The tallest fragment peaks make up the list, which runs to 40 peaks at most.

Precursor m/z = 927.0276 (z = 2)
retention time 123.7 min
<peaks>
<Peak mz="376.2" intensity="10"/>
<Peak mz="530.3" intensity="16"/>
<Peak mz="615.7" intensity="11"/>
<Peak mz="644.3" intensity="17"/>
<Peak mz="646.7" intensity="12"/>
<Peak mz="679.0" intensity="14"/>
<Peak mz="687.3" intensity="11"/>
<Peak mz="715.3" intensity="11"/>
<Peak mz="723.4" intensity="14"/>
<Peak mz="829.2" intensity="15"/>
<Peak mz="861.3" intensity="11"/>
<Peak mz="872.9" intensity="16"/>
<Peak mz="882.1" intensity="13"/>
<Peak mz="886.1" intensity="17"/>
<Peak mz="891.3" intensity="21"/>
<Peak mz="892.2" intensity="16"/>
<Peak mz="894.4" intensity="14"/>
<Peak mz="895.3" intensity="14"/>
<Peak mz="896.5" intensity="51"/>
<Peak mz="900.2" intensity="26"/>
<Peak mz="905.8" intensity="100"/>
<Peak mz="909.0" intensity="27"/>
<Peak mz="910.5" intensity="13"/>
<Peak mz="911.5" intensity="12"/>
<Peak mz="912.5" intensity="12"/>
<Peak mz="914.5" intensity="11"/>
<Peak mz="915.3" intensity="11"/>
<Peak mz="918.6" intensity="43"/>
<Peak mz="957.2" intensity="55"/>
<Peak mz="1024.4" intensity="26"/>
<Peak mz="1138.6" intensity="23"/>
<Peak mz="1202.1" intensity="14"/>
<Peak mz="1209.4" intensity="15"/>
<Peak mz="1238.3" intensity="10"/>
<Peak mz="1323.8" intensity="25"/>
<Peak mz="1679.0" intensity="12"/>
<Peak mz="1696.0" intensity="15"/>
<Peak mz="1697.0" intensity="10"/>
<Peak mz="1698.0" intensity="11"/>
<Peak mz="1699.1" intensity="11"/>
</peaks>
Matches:
- [TMT6plex]-GNENANGAPAITLLIR, very strong
PTMs: a TMT 6/10/11-plex tag on the N-terminus; Elemental formula: C77[13C]4H138N23[15N]O25; Calculated monoisotopic mass: 1852.0370 Da; Error: +2.0 ppm; Share of listed intensity explained: 39%; Bond coverage: 8 of 15; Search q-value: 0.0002; Protein: FACT complex subunit SPT16 (SUPT16H, Q9Y5B9); Position in protein: 93-108; Protein's organism: Homo sapiens; Neutral mass: 1852.041 Da
Marked peaks:
- y(8), 896.5
- y(10), 1024.4
- y(11), 1138.6
- y(12), 1209.4
- y(13), 1323.8
- b(3), 530.3
- b(4), 644.3
- b(5), 715.3
- b(6), 829.2
- b(7), 886.1
- b(8), 957.2
- b(11), 1238.3
- b(15), 1679.0
- a(5), 687.3

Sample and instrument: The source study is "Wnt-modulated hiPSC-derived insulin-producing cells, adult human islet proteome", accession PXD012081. The sample is from Homo sapiens. Proteins were digested with trypsin. Tandem mass spectra were obtained on Orbitrap Fusion by means of CID fragmentation. The fragment scans are low resolution (about ±0.5 m/z).